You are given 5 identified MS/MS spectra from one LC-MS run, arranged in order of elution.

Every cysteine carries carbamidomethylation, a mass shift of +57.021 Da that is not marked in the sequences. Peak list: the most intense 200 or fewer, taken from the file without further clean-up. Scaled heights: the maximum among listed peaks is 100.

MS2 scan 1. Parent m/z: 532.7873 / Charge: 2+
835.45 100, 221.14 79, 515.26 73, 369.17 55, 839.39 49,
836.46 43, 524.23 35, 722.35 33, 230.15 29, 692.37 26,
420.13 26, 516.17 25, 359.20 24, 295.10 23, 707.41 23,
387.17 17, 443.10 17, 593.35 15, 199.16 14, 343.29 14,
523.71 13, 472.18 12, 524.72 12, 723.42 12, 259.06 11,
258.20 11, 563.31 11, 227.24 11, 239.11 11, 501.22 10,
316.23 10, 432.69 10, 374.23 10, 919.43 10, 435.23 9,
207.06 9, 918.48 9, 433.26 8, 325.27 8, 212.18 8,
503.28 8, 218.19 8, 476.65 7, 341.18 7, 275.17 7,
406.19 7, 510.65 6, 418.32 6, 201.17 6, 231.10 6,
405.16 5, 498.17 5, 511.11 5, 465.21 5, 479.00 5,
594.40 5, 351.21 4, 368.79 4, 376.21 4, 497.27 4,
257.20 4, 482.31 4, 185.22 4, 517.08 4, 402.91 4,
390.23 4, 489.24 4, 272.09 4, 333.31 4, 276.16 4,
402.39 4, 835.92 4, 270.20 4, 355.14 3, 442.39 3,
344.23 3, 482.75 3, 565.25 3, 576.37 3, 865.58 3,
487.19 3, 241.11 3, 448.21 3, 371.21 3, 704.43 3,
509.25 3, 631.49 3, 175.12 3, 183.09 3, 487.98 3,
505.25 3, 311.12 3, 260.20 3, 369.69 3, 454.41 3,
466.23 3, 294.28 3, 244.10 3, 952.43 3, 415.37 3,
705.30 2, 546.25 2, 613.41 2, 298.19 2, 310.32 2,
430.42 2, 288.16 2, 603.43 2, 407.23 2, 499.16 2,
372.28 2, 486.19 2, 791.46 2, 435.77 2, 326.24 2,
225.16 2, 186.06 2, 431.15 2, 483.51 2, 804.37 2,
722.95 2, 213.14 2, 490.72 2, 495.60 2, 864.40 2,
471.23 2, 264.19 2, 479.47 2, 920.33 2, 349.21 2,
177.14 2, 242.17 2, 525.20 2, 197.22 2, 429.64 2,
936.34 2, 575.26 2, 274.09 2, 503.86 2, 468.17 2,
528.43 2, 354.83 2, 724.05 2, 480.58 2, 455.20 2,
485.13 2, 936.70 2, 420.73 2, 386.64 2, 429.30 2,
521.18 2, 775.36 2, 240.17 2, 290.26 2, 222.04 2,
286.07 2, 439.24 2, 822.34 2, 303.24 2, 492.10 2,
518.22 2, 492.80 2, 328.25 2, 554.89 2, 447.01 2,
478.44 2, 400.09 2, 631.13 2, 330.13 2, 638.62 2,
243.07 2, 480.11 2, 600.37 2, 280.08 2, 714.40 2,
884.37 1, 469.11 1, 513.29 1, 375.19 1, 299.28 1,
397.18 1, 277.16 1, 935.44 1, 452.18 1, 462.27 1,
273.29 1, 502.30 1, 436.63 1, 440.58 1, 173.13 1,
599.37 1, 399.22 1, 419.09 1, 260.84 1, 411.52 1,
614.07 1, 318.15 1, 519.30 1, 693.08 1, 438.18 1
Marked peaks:
212.18 → b2-H2O
230.15 → b2
294.28 → y2
325.27 → b3-H2O
343.29 → b3
351.21 → y3
448.21 → y4-NH3
465.21 → y4
472.18 → b4
524.23 → precursor-H2O²⁺
593.35 → y5
594.40 → y5 iso1
722.35 → y6
835.45 → y7
918.48 → b8
Likeliest peptide: TKLEQNGFK
Certainty: 0.99
Elemental formula: C47H77N13O15 | Theoretical neutral mass: 1063.5662 Da | Mass error: -5.8 ppm | Organism: Prymnesium parvum

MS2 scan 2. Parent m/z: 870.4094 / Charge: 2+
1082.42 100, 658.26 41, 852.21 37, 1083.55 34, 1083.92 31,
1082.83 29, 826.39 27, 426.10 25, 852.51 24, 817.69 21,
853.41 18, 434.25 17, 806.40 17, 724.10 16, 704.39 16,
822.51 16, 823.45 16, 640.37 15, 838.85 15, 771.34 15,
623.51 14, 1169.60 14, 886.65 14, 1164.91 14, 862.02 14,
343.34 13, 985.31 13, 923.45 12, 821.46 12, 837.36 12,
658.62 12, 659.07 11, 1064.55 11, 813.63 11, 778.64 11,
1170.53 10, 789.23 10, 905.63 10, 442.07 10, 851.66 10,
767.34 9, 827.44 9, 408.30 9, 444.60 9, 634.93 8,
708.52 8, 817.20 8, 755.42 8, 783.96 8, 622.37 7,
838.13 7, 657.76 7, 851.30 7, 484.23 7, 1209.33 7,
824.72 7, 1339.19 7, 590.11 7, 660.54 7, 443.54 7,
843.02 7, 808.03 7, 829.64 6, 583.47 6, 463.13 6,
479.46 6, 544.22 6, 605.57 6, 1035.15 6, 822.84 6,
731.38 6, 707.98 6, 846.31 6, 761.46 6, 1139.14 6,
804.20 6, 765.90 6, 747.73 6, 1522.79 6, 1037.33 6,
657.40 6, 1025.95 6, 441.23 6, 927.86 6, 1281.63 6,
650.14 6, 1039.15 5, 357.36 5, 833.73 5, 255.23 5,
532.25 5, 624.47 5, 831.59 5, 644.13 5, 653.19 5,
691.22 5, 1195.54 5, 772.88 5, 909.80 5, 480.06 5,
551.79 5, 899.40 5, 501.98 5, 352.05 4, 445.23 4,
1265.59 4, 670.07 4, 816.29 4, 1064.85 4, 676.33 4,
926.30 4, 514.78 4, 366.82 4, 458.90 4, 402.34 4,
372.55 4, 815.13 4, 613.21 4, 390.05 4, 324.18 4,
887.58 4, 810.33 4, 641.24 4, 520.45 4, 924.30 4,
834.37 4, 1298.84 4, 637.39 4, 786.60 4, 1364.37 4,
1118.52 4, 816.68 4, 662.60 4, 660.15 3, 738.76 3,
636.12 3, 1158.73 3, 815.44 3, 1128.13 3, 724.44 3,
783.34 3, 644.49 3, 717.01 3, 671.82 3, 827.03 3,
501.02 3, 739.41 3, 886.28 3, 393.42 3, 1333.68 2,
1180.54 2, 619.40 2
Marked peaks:
640.37 → b8-H2O
658.26 → b8
755.42 → b9
834.37 → b10-H2O
852.21 → b10
985.31 → y11
1064.55 → y12-H2O
1082.42 → y12
1118.52 → b13-NH3
1169.60 → y13
1170.53 → y13 iso1
1522.79 → b18
Likeliest peptide: AASAAAQSPPPEGEGSGGAK
Certainty: 0.90
Elemental formula: C71H114N22O29 | Theoretical neutral mass: 1738.8122 Da | Mass error: -4.6 ppm | Organism: Prymnesium parvum

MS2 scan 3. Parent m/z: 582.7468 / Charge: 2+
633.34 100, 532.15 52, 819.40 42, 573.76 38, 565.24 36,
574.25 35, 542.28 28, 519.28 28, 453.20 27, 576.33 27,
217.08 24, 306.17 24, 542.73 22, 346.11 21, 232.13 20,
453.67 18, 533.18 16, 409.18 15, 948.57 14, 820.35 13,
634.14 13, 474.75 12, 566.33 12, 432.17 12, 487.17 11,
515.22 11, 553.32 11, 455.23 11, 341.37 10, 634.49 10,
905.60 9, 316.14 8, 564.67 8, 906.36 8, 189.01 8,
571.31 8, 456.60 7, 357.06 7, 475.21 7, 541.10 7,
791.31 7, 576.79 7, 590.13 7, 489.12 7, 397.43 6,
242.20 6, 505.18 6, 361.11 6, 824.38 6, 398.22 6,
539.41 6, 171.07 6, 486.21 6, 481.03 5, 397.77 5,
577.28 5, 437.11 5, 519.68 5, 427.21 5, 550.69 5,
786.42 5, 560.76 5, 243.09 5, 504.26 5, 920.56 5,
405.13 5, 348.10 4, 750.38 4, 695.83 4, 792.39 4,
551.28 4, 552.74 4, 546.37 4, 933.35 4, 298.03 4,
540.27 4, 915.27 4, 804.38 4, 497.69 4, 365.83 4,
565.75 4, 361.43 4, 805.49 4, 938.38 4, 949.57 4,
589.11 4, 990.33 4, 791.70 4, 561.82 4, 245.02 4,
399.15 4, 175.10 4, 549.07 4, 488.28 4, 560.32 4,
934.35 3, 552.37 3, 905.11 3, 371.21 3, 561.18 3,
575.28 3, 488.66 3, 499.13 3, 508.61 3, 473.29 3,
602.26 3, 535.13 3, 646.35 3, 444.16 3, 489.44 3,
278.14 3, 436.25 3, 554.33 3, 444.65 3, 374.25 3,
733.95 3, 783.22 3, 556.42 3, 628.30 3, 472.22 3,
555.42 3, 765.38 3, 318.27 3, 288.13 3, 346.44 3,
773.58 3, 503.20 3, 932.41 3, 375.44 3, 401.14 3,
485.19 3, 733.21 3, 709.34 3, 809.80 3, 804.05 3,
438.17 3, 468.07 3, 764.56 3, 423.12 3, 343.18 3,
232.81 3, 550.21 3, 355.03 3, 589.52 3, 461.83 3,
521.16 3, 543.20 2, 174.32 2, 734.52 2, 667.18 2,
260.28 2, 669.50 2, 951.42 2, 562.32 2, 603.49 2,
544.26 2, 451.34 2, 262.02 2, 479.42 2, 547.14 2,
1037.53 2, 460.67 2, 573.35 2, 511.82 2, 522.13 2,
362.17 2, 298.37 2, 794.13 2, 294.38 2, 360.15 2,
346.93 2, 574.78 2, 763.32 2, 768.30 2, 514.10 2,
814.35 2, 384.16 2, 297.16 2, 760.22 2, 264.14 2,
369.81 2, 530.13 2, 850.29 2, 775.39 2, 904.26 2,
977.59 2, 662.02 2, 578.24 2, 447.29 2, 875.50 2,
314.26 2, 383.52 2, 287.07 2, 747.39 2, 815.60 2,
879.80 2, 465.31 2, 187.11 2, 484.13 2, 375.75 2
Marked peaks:
175.10 → y1
217.08 → b2
232.13 → y2
346.11 → b3
361.11 → y3
432.17 → y4
474.75 → y9²⁺
504.26 → a4
515.22 → b4-NH3
519.28 → y5
532.15 → b4
533.18 → b4 iso1
573.76 → precursor-H2O²⁺
576.33 → y6
633.34 → y7
634.14 → y7 iso1
646.35 → b6
804.38 → b8
819.40 → y8
820.35 → y8 iso1
933.35 → b9
Likeliest peptide: TDEWGGSAEGR
Certainty: 0.99
Elemental formula: C47H69N15O20 | Theoretical neutral mass: 1163.4843 Da | Mass error: -4.5 ppm | Organism: Prymnesium parvum

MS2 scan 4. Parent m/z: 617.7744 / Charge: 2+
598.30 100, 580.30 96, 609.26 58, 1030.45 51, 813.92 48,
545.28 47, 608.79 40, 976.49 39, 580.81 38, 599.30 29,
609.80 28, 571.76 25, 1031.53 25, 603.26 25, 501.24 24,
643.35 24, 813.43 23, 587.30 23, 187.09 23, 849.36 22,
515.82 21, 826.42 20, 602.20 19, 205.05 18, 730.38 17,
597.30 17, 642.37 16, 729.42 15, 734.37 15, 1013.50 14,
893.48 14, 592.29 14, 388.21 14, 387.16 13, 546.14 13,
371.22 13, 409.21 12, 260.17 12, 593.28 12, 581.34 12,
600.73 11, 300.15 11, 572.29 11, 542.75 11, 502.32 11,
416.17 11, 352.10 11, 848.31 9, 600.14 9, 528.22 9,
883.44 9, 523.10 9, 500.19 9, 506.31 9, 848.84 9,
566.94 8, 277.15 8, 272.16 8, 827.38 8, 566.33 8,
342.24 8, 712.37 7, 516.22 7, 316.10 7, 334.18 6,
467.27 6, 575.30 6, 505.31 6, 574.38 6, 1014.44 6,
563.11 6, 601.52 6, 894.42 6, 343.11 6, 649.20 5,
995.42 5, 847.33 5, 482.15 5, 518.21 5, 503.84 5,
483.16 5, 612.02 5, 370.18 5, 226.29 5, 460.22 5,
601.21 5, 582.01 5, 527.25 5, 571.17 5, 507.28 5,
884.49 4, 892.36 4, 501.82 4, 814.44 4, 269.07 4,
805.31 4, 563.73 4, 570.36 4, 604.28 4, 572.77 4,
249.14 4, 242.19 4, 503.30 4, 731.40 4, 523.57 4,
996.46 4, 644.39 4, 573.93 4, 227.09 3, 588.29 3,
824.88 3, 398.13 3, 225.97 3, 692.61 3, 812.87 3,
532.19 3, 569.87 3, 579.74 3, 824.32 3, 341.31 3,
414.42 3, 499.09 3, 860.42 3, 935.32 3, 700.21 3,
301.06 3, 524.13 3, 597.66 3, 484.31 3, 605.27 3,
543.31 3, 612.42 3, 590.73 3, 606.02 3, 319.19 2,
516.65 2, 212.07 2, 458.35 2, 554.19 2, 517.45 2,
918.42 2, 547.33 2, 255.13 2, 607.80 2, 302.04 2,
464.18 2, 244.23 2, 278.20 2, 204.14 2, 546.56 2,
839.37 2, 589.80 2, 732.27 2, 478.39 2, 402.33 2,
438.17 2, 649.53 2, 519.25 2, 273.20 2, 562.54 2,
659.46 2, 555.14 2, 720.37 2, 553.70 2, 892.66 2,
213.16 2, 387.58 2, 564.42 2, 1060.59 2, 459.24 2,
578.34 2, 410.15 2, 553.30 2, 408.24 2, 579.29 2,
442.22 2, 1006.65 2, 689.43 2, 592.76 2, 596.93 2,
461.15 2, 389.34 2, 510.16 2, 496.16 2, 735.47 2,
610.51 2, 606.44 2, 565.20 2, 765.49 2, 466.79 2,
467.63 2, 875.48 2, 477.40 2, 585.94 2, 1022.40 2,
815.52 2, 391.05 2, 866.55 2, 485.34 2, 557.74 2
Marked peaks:
187.09 → y2-H2O
205.05 → y2
272.16 → a2
300.15 → b2
352.10 → y3
387.16 → b3
409.21 → y4
410.15 → y4 iso1
501.24 → b4
523.10 → y5
597.30 → b5-H2O
598.30 → b5-NH3
599.30 → b5-NH3 iso1
603.26 → y6-NH3
604.28 → y6-NH3 iso1
608.79 → precursor-H2O²⁺
712.37 → b6
734.37 → y7
735.47 → y7 iso1
826.42 → b7
827.38 → b7 iso1
848.31 → y8
883.44 → b8
884.49 → b8 iso1
1013.50 → b9-NH3
1014.44 → b9-NH3 iso1
1030.45 → b9
1031.53 → b9 iso1
Likeliest peptide: WISNNPNGFEG
Certainty: 0.99
Elemental formula: C55H75N15O18 | Theoretical neutral mass: 1233.5415 Da | Mass error: -5.8 ppm | Organism: Prymnesium parvum

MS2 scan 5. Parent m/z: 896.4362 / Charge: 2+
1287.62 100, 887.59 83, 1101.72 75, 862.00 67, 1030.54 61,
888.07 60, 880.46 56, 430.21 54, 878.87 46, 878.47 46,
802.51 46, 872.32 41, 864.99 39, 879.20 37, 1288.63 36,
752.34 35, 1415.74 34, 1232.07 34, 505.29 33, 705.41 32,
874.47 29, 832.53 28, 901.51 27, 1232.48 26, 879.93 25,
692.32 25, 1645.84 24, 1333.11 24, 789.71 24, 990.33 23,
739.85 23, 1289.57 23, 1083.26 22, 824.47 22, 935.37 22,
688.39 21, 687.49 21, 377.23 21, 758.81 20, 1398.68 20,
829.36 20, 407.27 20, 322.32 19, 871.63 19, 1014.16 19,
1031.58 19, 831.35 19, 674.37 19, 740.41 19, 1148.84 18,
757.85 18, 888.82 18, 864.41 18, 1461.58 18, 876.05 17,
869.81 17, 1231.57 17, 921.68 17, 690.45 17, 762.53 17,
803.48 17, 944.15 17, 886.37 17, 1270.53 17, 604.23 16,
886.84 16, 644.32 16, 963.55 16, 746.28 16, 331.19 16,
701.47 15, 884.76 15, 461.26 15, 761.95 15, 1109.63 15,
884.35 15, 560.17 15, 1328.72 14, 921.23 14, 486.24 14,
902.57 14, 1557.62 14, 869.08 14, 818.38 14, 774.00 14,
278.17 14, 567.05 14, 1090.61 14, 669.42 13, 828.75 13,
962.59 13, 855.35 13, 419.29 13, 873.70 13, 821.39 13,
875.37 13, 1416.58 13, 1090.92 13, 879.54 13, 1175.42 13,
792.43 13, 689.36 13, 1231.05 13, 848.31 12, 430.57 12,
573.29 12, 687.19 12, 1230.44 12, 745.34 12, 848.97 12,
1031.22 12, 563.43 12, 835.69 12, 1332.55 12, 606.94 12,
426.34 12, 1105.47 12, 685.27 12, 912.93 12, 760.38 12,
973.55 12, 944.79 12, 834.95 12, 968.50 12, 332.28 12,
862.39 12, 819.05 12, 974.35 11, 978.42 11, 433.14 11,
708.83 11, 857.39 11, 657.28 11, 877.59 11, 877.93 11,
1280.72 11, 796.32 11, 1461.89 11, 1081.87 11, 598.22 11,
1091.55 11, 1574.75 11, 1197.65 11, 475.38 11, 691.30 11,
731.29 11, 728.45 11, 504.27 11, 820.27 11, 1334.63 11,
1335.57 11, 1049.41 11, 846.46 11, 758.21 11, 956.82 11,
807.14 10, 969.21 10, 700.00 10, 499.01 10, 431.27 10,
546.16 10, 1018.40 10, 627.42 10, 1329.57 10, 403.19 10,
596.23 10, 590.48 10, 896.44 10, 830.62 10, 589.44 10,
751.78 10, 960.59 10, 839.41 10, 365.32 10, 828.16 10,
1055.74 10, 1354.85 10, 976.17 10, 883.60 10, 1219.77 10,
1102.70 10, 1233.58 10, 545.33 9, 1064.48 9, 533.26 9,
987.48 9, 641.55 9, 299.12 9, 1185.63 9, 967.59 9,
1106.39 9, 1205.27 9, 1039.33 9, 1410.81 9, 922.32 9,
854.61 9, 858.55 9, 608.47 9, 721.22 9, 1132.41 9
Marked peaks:
278.17 → b2
331.19 → y3
377.23 → b3
505.29 → b4
545.33 → b5-NH3
669.42 → y6-H2O
674.37 → b6-NH3
687.49 → y6
691.30 → b6
745.34 → b7-NH3
802.51 → y7
803.48 → y7 iso1
887.59 → precursor-H2O²⁺
901.51 → y8
902.57 → y8 iso1
1030.54 → y9
1101.72 → y10
1102.70 → y10 iso1
1105.47 → b10
1106.39 → b10 iso1
1287.62 → y12
1288.63 → y12 iso1
1332.55 → b12
1415.74 → y13
1416.58 → y13 iso1
1574.75 → b14
1645.84 → b15
Likeliest peptide: YNVQGEAEVDNLEIAK
Certainty: 0.99
Elemental formula: C77H122N20O29 | Theoretical neutral mass: 1790.8687 Da | Mass error: -6.0 ppm | Organism: Prymnesium parvum

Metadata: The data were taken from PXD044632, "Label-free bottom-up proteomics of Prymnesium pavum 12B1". The material is from Prymnesium parvum. Experimental condition: strain: 12B1; material: lyophilized cell pellet; extract: tryptic peptides (urea/SDS lysate). Digestion: trypsin. Instrument: Orbitrap Fusion (fragmentation by CID). Expect fragment mass errors of up to 0.5 m/z.